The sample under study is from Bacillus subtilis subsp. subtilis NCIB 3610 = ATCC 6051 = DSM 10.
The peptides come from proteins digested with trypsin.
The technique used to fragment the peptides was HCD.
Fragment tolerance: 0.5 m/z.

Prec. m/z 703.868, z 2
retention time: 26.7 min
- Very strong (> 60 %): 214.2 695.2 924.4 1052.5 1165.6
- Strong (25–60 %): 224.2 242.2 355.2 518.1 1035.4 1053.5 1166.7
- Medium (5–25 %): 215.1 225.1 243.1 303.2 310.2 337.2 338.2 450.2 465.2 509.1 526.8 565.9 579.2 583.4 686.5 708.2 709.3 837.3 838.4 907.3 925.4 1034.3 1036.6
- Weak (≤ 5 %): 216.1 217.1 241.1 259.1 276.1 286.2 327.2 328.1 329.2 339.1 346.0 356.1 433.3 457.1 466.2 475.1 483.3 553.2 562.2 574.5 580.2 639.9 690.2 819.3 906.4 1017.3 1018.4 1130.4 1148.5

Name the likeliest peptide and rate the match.
  QLIQSEEEFKR	0.99

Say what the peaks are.
303.2: y2
450.2: y3
579.2: y4
708.2: y5
837.3: y6
924.4: y7
1052.5: y8
526.8: y8++
1165.6: y9
583.4: y9++
639.9: y10++
242.2: b2
355.2: b3
483.3: b4
433.3: y3-NH3
562.2: y4-NH3
690.2: y5-H2O
819.3: y6-H2O
906.4: y7-H2O
907.3: y7-NH3
1034.3: y8-H2O
1035.4: y8-NH3
1148.5: y9-NH3
224.2: b2-H2O
337.2: b3-H2O
338.2: b3-NH3
465.2: b4-H2O
553.2: b5-NH3
214.2: a2
327.2: a3
695.2: parent-H2O++
356.1: b3 isotope
580.2: y4 isotope
709.3: y5 isotope
838.4: y6 isotope
925.4: y7 isotope
1036.6: y8-NH3 isotope
1053.5: y8 isotope
1166.7: y9 isotope

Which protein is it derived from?
Monothiol bacilliredoxin BrxC (brxC, P39914), residues 4 to 14.

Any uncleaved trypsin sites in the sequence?
Yes, 1: after K10.